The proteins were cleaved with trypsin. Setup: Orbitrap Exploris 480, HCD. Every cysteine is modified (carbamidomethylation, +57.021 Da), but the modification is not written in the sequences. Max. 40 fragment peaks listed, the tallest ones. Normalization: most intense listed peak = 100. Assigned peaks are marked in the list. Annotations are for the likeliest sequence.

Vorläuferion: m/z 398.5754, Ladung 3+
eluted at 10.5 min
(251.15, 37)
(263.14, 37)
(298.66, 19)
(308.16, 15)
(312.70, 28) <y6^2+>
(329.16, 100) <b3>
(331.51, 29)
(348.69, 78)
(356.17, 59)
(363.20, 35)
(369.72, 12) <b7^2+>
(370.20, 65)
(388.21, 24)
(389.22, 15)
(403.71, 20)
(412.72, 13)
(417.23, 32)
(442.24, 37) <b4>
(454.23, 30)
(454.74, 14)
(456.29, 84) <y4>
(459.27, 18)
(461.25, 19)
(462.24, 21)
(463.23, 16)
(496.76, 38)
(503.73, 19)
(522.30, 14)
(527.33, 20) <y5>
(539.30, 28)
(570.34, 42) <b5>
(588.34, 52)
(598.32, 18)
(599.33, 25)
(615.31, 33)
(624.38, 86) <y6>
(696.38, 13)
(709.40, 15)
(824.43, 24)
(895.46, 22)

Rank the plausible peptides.
#1 RGDIKPAPALR	99%

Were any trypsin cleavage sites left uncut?
Yes: after R1 (1 in all).

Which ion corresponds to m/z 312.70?
m/z 312.70 = y6^2+; the last 6 residues (PAPALR), charge 2+.